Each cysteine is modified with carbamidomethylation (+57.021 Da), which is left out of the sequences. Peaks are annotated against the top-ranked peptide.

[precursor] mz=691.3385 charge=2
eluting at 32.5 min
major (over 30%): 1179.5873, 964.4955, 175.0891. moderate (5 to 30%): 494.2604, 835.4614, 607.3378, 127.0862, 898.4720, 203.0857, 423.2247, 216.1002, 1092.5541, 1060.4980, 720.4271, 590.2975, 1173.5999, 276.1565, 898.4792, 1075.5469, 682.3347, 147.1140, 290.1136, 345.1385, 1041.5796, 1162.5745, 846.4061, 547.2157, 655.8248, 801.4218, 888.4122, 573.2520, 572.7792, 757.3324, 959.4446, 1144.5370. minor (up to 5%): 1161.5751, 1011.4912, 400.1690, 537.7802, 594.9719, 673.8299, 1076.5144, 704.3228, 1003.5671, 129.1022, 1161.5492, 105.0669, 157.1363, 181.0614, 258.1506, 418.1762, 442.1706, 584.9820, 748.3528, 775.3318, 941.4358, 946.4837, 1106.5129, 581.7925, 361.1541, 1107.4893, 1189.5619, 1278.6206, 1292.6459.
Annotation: 147.11 y1 +K; 276.16 y2 +E; 423.22 y3 +F; 494.26 y4 +A; 607.34 y5 +L; 720.43 y6 +I; 835.46 y7 +D; 964.50 y8 +E; 1092.55 y9 +Q; 1179.59 y10 +S; 590.30 y10^2+; 655.82 y11^2+ +M; 203.09 b2 +AM; 290.11 b3 +S; 418.18 b4 +Q; 547.22 b5 +E; 775.33 b7 +DI; 888.41 b8 +L; 959.44 b9 +A; 1106.51 b10 +F; 129.10 y1-H2O; 946.48 y8-H2O; 1075.55 y9-NH3; 537.78 y9-H2O^2+; 1161.58 y10-H2O; 1162.57 y10-NH3; 581.79 y10-NH3^2+; 400.17 b4-H2O; 757.33 b7-H2O; 941.44 b9-H2O; 175.09 a2; 682.33 parent-H2O^2+; 345.14 internal-SQE
Top candidate: AMSQEDILAFEK [very strong, 99%]
Mods: none
Monoisotopic mass: 1380.6595 Da
Precursor error: +2.1 ppm
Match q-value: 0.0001
Protein's organism: Actinidia chinensis
Observed mass: 1380.662 Da
Residues the ladder does not order: none
Probably mixed in: AGSRPTFEVDLPGAEVGNVR [z=3] - 801.42 y8; 846.41 b8; 898.47 y9; 1060.50 b10

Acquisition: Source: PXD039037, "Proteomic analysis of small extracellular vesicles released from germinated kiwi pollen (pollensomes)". Sample organism: Actinidia chinensis. EVs pelleted by ultracentrifugation (100000 g) from germination medium, lysed in RIPA, S-trap trypsin digestion, RP-HPLC (C18 microflow) on TripleTOF 6600+, data-dependent acquisition (Top 30). Sample details: material: extracellular vesicles from pollen; treatment: germinated pollen; medium: germination medium (10% sucrose, boric acid, calcium nitrate). The peptides result from digestion with trypsin. Source instrument: TripleTOF 6600.